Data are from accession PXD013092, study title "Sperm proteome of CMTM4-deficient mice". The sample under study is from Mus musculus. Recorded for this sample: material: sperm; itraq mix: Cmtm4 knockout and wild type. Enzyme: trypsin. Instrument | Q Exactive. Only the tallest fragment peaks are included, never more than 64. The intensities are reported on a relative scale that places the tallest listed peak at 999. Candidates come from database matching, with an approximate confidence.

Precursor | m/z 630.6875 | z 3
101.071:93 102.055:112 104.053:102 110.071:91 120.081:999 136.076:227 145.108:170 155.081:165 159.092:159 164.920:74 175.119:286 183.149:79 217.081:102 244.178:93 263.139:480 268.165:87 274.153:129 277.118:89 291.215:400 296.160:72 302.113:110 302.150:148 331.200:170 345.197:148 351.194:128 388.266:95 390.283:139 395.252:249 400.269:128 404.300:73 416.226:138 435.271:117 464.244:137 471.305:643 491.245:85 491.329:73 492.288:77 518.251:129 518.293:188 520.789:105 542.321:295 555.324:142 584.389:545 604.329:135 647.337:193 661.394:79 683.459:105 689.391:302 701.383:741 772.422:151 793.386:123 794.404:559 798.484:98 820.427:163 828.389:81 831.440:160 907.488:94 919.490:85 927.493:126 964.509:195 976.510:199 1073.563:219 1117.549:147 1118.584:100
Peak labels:
* 175.119 = y1
* 518.293 = y4
* 647.337 = y5
* 794.404 = y6
* 907.488 = y7
* 964.509 = y8
* 244.178 = b1
* 400.269 = b3
* 471.305 = b4
* 584.389 = b5
* 683.459 = b6
* 798.484 = b7
* 277.118 = internal FE
* 101.071 = imm Q
* 102.055 = imm E
* 120.081 = imm F
* 145.108 = intact tag
Candidate: [iTRAQ4plex]-VVGALVDQGIFEELTR
Assignment confidence: almost certain, 99%
Chemical formula: C82[13C]3H140N21[15N]O26
Precursor mass error: +1.4 ppm
Backbone bonds with an ion: 12 of 15
Source protein: TBC1 domain family member 9B (Tbc1d9b, Q5SVR0)
Position in protein: 633-648
Order not shown by the fragments: V2-G3, E13-T15